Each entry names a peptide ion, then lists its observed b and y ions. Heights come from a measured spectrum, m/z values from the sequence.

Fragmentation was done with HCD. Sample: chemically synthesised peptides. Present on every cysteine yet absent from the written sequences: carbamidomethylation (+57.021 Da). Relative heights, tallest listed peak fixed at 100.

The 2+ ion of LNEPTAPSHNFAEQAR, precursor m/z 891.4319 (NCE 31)
#1 [1156.549, 100] "y10"
#2 [713.347, 83] "y13(2+)"
#3 [768.857, 22] "b14(2+)"
#4 [578.778, 21] "y10(2+)"
#5 [228.134, 20] "b2"
#6 [1425.687, 20] "y13"
#7 [835.406, 19] "y7"
#8 [614.297, 14] "y11(2+)"
#9 [1227.587, 12] "y11"
#10 [357.177, 11] "b3"
#11 [374.215, 10] "y3"
#12 [626.314, 10] "b6"
#13 [972.465, 10] "y8"
#14 [1059.497, 9] "y9"
#15 [704.828, 7] "b13(2+)"
#16 [1328.634, 5] "y12"
#17 [721.363, 4] "y6"
#18 [777.868, 4] "y14(2+)"
#19 [175.119, 3] "y1"
#20 [574.294, 3] "y5"
#21 [834.890, 3] "y15(2+)"
#22 [947.458, 3] "b9"

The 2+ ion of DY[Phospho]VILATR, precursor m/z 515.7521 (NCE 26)
#1 [359.064, 100] "b2"
#2 [460.288, 91] "y4"
#3 [458.132, 86] "b3"
#4 [573.372, 77] "y5"
#5 [672.440, 63] "y6"
#6 [347.204, 62] "y3"
#7 [571.216, 28] "b4"
#8 [276.167, 18] "y2"
#9 [175.119, 7] "y1"
#10 [684.300, 7] "b5"
#11 [755.338, 3] "b6"
#12 [915.470, 3] "y7"

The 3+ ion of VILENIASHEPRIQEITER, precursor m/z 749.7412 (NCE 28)
#1 [1018.032, 100] "y17(2+)"
#2 [783.405, 55] "y13(2+)"
#3 [961.490, 49] "y16(2+)"
#4 [571.320, 43] "y9(2+)"
#5 [896.969, 36] "y15(2+)"
#6 [213.160, 34] "b2"
#7 [747.887, 20] "y12(2+)"
#8 [839.947, 17] "y14(2+)"
#9 [704.371, 10] "y11(2+)"
#10 [1106.584, 10] "b10"
#11 [175.119, 5] "y1"
#12 [888.479, 5] "y7"
#13 [326.244, 4] "b3"
#14 [569.329, 4] "b5"
#15 [635.841, 4] "y10(2+)"
#16 [455.286, 3] "b4"

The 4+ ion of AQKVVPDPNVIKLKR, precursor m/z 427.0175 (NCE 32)
#1 [484.324, 100] "y8(2+)"
#2 [427.266, 67] "b4"
#3 [590.364, 22] "y10(2+)"
#4 [175.119, 19] "y1"
#5 [657.477, 16] "y5"
#6 [544.393, 14] "y4"
#7 [393.912, 13] "y10(3+)"
#8 [526.335, 13] "b5"
#9 [435.798, 12] "y7(2+)"
#10 [541.838, 11] "y9(2+)"
#11 [323.219, 10] "y8(3+)"
#12 [416.298, 9] "y3"
#13 [200.103, 8] "b2"
#14 [328.198, 7] "b3"
#15 [967.641, 6] "y8"
#16 [756.545, 5] "y6"
#17 [870.588, 5] "y7"
#18 [303.214, 4] "y2"
#19 [329.242, 3] "y5(2+)"
#20 [378.776, 3] "y6(2+)"
#21 [639.898, 2] "y11(2+)"
#22 [738.414, 2] "b7"

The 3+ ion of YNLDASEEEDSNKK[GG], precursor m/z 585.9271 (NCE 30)
#1 [278.114, 100] "b2"
#2 [705.353, 55] "y5"
#3 [834.395, 34] "y6"
#4 [590.326, 33] "y4"
#5 [261.156, 24] "y1"
#6 [963.438, 21] "y7"
#7 [739.834, 20] "y12(2+)"
#8 [389.251, 19] "y2"
#9 [503.294, 18] "y3"
#10 [683.292, 16] "y11(2+)"
#11 [391.198, 11] "b3"
#12 [506.225, 11] "b4"
#13 [625.778, 11] "y10(2+)"
#14 [577.262, 10] "b5"
#15 [1179.512, 8] "y9"
#16 [793.336, 7] "b7"
#17 [1092.480, 7] "y8"
#18 [664.294, 6] "b6"
#19 [922.379, 5] "b8"
#20 [353.180, 4] "y5(2+)"
#21 [796.855, 4] "y13(2+)"
#22 [1250.550, 4] "y10"
#23 [295.666, 3] "y4(2+)"
#24 [482.223, 3] "y7(2+)"
#25 [546.744, 3] "y8(2+)"
#26 [1365.576, 3] "y11"
#27 [417.701, 2] "y6(2+)"
#28 [748.313, 1] "b13(2+)"

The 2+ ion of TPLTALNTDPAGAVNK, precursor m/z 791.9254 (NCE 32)
#1 [656.373, 100] "y7"
#2 [986.490, 49] "y10"
#3 [199.108, 40] "b2"
#4 [312.192, 38] "b3"
#5 [1170.611, 34] "y12"
#6 [1271.659, 33] "y13"
#7 [261.156, 32] "y2"
#8 [1099.574, 29] "y11"
#9 [413.239, 26] "b4"
#10 [484.277, 24] "b5"
#11 [147.113, 21] "y1"
#12 [872.447, 20] "y9"
#13 [488.283, 17] "y5"
#14 [771.400, 17] "y8"
#15 [927.478, 17] "b9"
#16 [360.224, 14] "y3"
#17 [741.402, 14] "y15(2+)"
#18 [597.361, 9] "b6"
#19 [1384.743, 9] "y14"
#20 [431.261, 7] "y4"

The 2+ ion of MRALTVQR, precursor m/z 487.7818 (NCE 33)
#1 [175.119, 100] "y1"
#2 [687.415, 89] "y6"
#3 [672.386, 43] "b6"
#4 [800.445, 40] "b7"
#5 [503.294, 29] "y4"
#6 [573.318, 29] "b5"
#7 [616.378, 25] "y5"
#8 [288.149, 23] "b2"
#9 [422.262, 11] "y7(2+)"
#10 [472.270, 11] "b4"
#11 [402.246, 9] "y3"
#12 [303.178, 8] "y2"
#13 [359.186, 7] "b3"
#14 [287.163, 2] "b5(2+)"
#15 [336.697, 2] "b6(2+)"
#16 [400.726, 1] "b7(2+)"

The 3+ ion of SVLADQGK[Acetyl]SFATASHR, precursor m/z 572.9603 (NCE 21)
#1 [765.887, 100] "y14(2+)"
#2 [709.345, 47] "y13(2+)"
#3 [673.826, 25] "y12(2+)"
#4 [187.108, 19] "b2"
#5 [300.192, 8] "b3"
#6 [616.313, 6] "y11(2+)"
#7 [552.283, 5] "y10(2+)"
#8 [371.229, 3] "b4"
#9 [571.295, 3] "y5"
#10 [876.432, 2] "y8"
#11 [399.210, 1] "y3"
#12 [642.332, 1] "y6"